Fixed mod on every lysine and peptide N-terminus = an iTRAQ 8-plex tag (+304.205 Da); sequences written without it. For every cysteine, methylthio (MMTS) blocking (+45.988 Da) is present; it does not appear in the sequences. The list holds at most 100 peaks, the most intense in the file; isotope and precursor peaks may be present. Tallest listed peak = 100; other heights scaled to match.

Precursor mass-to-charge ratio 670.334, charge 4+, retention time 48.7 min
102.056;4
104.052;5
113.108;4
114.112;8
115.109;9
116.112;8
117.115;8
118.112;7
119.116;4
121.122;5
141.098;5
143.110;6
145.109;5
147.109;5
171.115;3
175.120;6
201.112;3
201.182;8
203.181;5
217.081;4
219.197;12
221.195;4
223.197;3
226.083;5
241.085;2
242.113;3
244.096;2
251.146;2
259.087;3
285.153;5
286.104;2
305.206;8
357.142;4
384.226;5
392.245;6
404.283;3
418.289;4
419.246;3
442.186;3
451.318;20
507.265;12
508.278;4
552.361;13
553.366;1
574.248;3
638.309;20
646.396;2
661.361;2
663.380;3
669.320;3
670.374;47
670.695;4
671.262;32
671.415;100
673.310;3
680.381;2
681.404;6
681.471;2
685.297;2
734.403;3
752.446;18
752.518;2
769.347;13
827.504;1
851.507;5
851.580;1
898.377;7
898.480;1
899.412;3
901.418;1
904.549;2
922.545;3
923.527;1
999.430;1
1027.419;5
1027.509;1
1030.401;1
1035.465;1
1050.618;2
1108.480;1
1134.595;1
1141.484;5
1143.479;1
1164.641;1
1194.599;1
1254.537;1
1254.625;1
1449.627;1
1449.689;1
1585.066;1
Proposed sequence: SDMMEENIDTSAQAVAETK
Confidence: 0.99
Mods: only the fixed ones | Theoretical neutral mass: 2677.3036 Da | Share of listed intensity explained: 36% | Bonds covered: 15 of 18 | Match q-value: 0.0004 | Precursor neutral mass: 2677.307 Da | Order not shown by the fragments: D9-A12
Fragment matches: 451.318 y1; 552.361 y2; 681.404 y3; 752.446 y4; 851.507 y5; 922.545 y6; 1050.618 y7; 392.245 b1; 507.265 b2; 638.309 b3; 769.347 b4; 898.377 b5; 1027.419 b6; 1141.484 b7; 1254.537 b8; 904.549 y6-18; 999.430 a6; 217.081 DT internal; 104.052 immonium M; 113.108 reporter ion; 114.112 reporter ion; 115.109 reporter ion; 116.112 reporter ion; 117.115 reporter ion; 118.112 reporter ion; 119.116 reporter ion; 121.122 reporter ion; 553.366 y2 isotope

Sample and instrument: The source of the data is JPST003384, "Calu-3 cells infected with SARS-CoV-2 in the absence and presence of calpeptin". Organism(s): Homo sapiens. Proteins were cut into peptides with trypsin. Recorded on TripleTOF 5600.